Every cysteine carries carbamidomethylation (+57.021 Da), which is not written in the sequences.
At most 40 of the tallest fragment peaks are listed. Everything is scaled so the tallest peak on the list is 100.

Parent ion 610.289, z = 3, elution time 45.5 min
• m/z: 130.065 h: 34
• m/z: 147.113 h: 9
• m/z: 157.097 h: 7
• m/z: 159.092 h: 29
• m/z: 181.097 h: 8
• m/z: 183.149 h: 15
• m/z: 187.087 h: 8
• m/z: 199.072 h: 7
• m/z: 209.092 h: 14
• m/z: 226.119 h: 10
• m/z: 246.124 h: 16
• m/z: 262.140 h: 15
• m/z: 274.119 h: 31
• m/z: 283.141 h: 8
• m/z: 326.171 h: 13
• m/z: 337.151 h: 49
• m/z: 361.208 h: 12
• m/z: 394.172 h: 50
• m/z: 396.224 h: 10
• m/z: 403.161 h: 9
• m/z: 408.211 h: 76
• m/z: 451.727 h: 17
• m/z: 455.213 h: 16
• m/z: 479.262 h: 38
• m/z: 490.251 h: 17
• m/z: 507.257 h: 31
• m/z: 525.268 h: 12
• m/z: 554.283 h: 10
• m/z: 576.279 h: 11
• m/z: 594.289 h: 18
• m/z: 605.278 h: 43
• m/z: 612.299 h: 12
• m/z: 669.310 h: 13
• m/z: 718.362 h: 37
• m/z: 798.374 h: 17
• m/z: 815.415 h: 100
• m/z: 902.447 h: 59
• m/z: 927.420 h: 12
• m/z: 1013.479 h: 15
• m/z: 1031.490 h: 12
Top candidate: EPQGISWESPLDEVDK
Probability: 99%
Bond coverage: 11 of 15
Protein's organism: Homo sapiens
Neutral mass: 1827.845 Da
Residues the ladder does not order: E1-I5
Marked peaks: 147.113 y1, 262.140 y2, 361.208 y3, 490.251 y4, 605.278 y5, 718.362 y6, 815.415 y7, 408.211 y7(2+), 902.447 y8, 451.727 y8(2+), 1031.490 y9, 525.268 b5, 612.299 b6, 798.374 b7, 927.420 b8, 1013.479 y9-H2O, 209.092 b2-H2O, 337.151 b3-H2O, 394.172 b4-H2O, 507.257 b5-H2O, 594.289 b6-H2O, 226.119 int PQ, 246.124 int SW-CO, 274.119 int SW, 283.141 int PQG, 326.171 int PLD, 396.224 int PQGI, 403.161 int SWE, 455.213 int PLDE, 554.283 int PLDEV, 669.310 int PLDEVD, 159.092 imm(W)

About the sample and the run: The origin of the sample is Homo sapiens. The proteins had been digested by trypsin. The technique used to fragment the peptides was HCD.